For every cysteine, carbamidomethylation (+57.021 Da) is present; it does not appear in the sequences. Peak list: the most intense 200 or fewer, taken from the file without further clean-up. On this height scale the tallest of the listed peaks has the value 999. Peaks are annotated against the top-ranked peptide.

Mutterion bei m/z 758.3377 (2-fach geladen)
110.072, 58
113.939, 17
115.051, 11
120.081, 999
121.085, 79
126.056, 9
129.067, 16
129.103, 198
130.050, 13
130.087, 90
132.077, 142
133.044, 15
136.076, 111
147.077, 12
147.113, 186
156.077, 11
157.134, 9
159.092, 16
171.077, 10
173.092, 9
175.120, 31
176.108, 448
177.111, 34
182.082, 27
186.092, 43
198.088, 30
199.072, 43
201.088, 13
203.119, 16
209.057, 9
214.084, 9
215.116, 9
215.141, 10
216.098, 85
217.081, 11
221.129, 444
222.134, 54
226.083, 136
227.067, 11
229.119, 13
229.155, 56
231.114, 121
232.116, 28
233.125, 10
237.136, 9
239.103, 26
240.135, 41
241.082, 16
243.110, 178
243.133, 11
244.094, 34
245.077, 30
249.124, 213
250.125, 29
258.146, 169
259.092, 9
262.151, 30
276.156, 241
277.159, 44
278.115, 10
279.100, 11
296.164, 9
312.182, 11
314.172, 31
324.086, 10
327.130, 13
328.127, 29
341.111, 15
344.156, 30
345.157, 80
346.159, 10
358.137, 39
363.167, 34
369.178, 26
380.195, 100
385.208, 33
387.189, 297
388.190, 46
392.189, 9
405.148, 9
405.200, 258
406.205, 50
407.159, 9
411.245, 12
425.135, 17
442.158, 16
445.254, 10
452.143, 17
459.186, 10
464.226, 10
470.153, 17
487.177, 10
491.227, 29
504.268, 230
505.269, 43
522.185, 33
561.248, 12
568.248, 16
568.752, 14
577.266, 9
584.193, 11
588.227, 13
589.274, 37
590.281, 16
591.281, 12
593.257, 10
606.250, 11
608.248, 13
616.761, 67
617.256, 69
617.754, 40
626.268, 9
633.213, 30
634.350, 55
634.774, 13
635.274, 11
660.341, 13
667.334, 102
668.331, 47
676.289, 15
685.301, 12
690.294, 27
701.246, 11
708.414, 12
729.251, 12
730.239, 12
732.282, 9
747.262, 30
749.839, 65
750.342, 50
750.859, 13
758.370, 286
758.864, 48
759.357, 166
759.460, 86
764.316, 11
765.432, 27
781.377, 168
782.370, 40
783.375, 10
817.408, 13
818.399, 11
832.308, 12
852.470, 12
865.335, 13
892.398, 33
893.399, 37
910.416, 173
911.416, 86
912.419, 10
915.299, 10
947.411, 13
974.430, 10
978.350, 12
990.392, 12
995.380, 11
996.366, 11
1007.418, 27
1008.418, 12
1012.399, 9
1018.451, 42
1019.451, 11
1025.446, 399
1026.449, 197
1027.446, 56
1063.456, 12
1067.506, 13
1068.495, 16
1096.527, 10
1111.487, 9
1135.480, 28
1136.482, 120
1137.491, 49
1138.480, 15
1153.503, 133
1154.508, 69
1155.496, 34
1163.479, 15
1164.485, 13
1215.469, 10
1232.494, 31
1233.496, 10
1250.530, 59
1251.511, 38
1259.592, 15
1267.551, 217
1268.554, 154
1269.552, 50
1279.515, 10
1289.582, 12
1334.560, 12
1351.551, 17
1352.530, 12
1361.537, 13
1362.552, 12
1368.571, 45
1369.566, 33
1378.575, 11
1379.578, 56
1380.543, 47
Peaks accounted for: 120.081 [immonium F], 121.085 [immonium F iso1], 129.103 [y1-H2O+], 130.087 [y1-NH3+], 136.076 [immonium Y], 147.113 [y1+], 198.088 [TN-H2O internal], 215.116 [NQ-CO internal], 216.098 [TN internal], 217.081 [DE-CO internal], 221.129 [a2+], 222.134 [a2+ iso1], 227.067 [DE-H2O internal], 229.119 [VE internal], 231.114 [b2-H2O+], 232.116 [b2-H2O+ iso1], 241.082 [EE-H2O internal], 243.110 [NQ internal], 244.094 [QD internal], 245.077 [DE internal], 249.124 [b2+], 250.125 [b2+ iso1], 258.146 [y2-H2O+], 259.092 [EE internal], 276.156 [y2+], 277.159 [y2+ iso1], 278.115 [NY internal], 344.156 [TNQ internal], 345.157 [b3-H2O+], 346.159 [b3-H2O+ iso1], 358.137 [NQD internal], 363.167 [b3+], 387.189 [y3-H2O+], 388.190 [y3-H2O+ iso1], 405.200 [y3+], 406.205 [y3+ iso1], 407.159 [ENY internal], 459.186 [TNQD internal], 487.177 [NQDE internal], 491.227 [b4+], 504.268 [y4+], 505.269 [y4+ iso1], 522.185 [DENY internal], 568.248 [y9-H2O++], 568.752 [y9-H2O++ iso1], 606.250 [b5+], 667.334 [y5+], 676.289 [y11-NH3++], 781.377 [y6+], 832.308 [b7-NH3+], 893.399 [y7-NH3+], 910.416 [y7+], 911.416 [y7+ iso1], 912.419 [y7+ iso2], 995.380 [b8-NH3+], 1012.399 [b8+], 1025.446 [y8+], 1026.449 [y8+ iso1], 1027.446 [y8+ iso2], 1136.482 [y9-NH3+], 1137.491 [y9-NH3+ iso1], 1153.503 [y9+], 1154.508 [y9+ iso1], 1250.530 [y10-NH3+], 1267.551 [y10+], 1268.554 [y10+ iso1], 1269.552 [y10+ iso2], 1351.551 [b11-H2O+], 1352.530 [b11-NH3+]
Match: FTNQDENYVEEK
Certainty: 0.99
Mods: none; Monoisotopic mass: 1514.6525 Da; Explained intensity: 64%; Backbone bonds with an ion: 10 of 11; From protein: Neuroglian (NEMVEDRAFT_v1g240518, A7RT95); Position in protein: 185-196; Species: Nematostella vectensis

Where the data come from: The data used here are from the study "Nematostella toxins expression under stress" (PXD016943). This one is from Nematostella vectensis. Sample conditions: material: whole polyps (3 females pooled); strain: North Carolina population; treatment: control (20 °C, normal conditions). Cleaved with trypsin. The instrument was Q Exactive, and the fragmentation method was HCD.